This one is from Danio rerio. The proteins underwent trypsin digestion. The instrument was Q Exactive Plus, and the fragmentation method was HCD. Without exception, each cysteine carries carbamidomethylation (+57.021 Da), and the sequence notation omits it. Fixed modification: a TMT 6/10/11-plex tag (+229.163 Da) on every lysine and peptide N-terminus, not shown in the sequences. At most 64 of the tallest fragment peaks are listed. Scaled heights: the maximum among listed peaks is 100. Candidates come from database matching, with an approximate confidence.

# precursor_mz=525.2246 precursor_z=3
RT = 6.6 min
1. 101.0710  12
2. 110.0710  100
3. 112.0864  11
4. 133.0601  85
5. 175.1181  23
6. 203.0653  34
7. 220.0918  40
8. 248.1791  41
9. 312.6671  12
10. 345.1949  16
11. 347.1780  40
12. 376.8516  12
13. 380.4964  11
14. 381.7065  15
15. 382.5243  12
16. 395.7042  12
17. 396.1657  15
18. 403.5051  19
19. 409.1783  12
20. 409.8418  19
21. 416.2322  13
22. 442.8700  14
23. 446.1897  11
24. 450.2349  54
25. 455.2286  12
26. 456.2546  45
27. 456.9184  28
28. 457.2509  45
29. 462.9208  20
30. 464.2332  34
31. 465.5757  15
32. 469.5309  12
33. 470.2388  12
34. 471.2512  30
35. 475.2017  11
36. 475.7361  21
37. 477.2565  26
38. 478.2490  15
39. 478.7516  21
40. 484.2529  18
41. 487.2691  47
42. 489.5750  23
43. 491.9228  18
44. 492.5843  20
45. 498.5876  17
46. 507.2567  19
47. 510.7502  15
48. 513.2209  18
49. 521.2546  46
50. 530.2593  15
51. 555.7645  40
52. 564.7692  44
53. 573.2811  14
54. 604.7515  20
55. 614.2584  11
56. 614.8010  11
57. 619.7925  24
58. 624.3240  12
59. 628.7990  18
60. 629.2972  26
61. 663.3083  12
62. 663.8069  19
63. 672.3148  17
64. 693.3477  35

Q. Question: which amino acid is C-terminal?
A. Asparagine, symbol N.

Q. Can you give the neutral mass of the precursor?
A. 1572.652 Da, calculated as (m/z − 1.00728) × 3.

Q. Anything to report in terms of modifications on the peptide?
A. Yes (phosphorylation on S5).

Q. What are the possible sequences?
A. DAAHS(ph)PHNSQSN
Match confidence: 0.99
Alternatives: nothing close

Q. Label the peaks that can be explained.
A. 110.07 Imm-H | 133.06 y(1) | 487.27 b(3) | 521.25 b(8)-H3PO4++ | 564.77 b(9)-H3PO4++ | 347.18 b(5)-H3PO4++ | 220.09 y(2) | 693.35 b(5)-H3PO4 | 203.07 y(2)-NH3 | 464.23 b(7)-H3PO4++ | 629.30 b(10)-H3PO4++ isotope | 604.75 b(9)-H2O++ | 513.22 b(7)++ | 628.80 b(10)-H3PO4++ | 672.31 b(11)-H3PO4++ | 345.19 b(1) | 396.17 b(5)++ | 416.23 b(2) | 101.07 Imm-Q | 395.70 b(6)-H3PO4++ | 624.32 b(4) | 312.67 b(4)++

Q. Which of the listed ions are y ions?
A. y1 and y2.

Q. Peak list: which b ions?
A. b1, b2, b3, b4, b5 and b7.

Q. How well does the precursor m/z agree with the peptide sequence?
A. The theoretical value, m/z 525.2246, yields a relative error of -0.1 ppm.

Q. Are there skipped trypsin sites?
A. The peptide contains none.